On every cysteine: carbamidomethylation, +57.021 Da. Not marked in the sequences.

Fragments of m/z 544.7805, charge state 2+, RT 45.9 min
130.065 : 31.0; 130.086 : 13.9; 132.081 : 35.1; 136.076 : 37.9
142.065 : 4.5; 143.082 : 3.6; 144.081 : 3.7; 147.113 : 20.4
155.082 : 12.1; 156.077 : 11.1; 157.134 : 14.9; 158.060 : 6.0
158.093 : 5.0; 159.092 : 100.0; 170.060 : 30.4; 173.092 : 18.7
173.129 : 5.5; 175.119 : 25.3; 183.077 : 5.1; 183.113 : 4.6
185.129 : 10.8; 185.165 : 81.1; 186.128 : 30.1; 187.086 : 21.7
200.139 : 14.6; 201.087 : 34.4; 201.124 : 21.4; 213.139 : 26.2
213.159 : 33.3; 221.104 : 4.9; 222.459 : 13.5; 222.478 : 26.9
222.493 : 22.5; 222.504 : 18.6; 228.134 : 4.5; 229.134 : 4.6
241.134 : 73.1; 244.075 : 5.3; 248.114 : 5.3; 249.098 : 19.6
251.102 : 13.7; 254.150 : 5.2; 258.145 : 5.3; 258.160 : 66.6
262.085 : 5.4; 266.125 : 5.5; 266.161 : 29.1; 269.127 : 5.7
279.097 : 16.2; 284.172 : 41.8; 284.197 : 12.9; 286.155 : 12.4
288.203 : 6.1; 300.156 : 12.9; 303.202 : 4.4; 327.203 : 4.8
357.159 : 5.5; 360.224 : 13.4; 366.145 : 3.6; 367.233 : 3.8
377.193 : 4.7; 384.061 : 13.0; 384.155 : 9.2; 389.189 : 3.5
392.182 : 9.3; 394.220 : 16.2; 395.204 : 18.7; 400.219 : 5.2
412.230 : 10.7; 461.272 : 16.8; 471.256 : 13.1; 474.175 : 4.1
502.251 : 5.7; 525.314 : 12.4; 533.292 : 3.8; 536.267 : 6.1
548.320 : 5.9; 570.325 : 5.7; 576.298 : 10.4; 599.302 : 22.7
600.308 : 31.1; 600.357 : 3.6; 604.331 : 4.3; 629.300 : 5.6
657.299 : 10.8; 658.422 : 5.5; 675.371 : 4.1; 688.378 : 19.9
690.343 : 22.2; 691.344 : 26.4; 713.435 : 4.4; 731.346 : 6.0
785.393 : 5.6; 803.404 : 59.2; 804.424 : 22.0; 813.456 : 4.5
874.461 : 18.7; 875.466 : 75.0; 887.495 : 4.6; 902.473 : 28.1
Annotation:
159.092  immonium W
258.160  a2+
803.404  y6+
284.172  y2+
136.076  immonium Y
266.161  y2-H2O+
902.473  y7+
147.113  y1+
688.378  y5+
395.204  y3-NH3+
394.220  y3-H2O+
130.086  y1-NH3+
286.155  b2+
525.314  y4+
412.230  y3+
392.182  int(DYI)
536.267  precursor-NH3++
785.393  y6-H2O+
Candidates:
  WVDYIQHK (99%)
Modifications: none
Theoretical neutral mass: 1087.5451 Da
Protein: Methionyl-tRNA synthetase (KK1_024333, A0A151SG64)
Protein positions: 129-136
Stretches of unproven order: none

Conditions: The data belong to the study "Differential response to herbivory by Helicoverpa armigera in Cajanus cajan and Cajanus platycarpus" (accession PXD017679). Sample species: Cajanus cajan. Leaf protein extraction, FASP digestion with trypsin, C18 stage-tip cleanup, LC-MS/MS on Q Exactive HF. Conditions of this sample: material: leaf. The digesting enzyme was trypsin. The instrument was Q Exactive HF.